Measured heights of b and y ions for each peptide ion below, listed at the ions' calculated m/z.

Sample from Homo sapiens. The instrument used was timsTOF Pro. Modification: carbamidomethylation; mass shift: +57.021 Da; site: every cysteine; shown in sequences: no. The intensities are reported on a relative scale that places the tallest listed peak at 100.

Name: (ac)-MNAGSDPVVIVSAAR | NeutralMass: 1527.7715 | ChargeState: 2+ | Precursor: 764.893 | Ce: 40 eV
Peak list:
288.101 : 70 b2
317.193 : 52 y3
359.138 : 54 b3
404.225 : 38 y4
416.160 : 34 b4
503.192 : 62 b5
503.294 : 62 y5
616.378 : 24 y6
618.219 : 41 b6
715.446 : 37 y7
814.340 : 27 b8
814.515 : 31 y8
911.567 : 100 y9
1026.594 : 45 y10
1113.626 : 25 y11
1170.648 : 32 y12
1241.685 : 19 y13
$$$$

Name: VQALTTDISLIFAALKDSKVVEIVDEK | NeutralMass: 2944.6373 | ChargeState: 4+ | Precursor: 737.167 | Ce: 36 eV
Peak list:
228.134 : 71 b2
299.171 : 45 b3
391.182 : 63 y3
412.255 : 43 b4
490.251 : 70 y4
513.303 : 83 b5
573.324 : 64 y10++
603.335 : 38 y5
694.885 : 52 y12++
729.378 : 49 b7
732.377 : 53 y6
751.427 : 28 y13++
786.946 : 100 y14++
822.464 : 49 y15++
831.446 : 70 y7
895.999 : 61 y16++
929.494 : 55 b9
930.514 : 56 y8
952.541 : 49 y17++
1009.083 : 68 y18++
1052.599 : 73 y19++
1109.141 : 30 y20++
1166.654 : 42 y21++
1217.178 : 53 y22++
1228.704 : 7 b23++
1267.702 : 24 y23++
1302.730 : 40 b12
1324.244 : 80 y24++
$$$$

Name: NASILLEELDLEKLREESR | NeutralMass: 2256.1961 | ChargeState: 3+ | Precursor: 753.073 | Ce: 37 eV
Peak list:
386.203 : 44 b4
459.262 : 100 y7++
499.287 : 66 b5
694.381 : 12 y11++
823.423 : 58 y13++
879.965 : 59 y14++
936.507 : 66 y15++
993.049 : 50 y16++
1036.565 : 49 y17++
$$$$

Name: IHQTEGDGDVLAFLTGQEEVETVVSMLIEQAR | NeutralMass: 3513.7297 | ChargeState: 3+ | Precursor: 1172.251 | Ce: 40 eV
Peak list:
503.257 : 61 y4
729.425 : 56 y6
860.466 : 54 y7
891.936 : 78 b17++
947.498 : 91 y8
959.483 : 100 y17++
1046.566 : 44 y9
1070.513 : 86 b20++
1453.726 : 55 y27++
$$$$

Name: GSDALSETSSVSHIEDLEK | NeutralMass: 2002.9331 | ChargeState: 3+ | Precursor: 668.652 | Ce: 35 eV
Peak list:
276.155 : 59 y2
331.125 : 52 b4
622.312 : 77 y11++
633.309 : 69 y5
672.836 : 72 y12++
737.357 : 47 y13++
746.393 : 100 y6
780.873 : 66 y14++
837.415 : 68 y15++
872.934 : 91 y16++
883.452 : 43 y7
930.447 : 75 y17++
1243.616 : 56 y11
$$$$

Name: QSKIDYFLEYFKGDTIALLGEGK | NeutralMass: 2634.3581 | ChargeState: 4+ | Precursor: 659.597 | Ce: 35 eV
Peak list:
390.198 : 47 y4
457.277 : 6 b4
503.282 : 100 y5
572.304 : 55 b5
616.366 : 70 y6
687.404 : 49 y7
735.367 : 33 b6
756.409 : 27 y14++
800.488 : 33 y8
882.436 : 61 b7
1073.584 : 35 y11
1124.562 : 41 b9
$$$$

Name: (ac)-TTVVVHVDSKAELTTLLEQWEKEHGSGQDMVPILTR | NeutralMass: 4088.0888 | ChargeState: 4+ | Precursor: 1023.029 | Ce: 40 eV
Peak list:
344.182 : 35 b3
443.250 : 41 b4
599.388 : 80 y5
679.377 : 67 b6
711.385 : 100 b13++
778.446 : 70 b7
829.496 : 44 y7
868.975 : 49 b16++
1072.582 : 43 y9
1108.600 : 53 b10
1120.542 : 65 y19++
1177.084 : 50 y20++
1233.626 : 69 y21++
$$$$

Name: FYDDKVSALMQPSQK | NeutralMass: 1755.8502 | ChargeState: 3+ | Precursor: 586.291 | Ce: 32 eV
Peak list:
311.139 : 90 b2
362.203 : 36 y3
459.256 : 64 y4
587.315 : 52 y5
718.355 : 93 y6
723.867 : 100 y13++
831.439 : 55 y7
855.388 : 48 b7
926.425 : 75 b8
989.508 : 36 y9
1039.510 : 15 b9
$$$$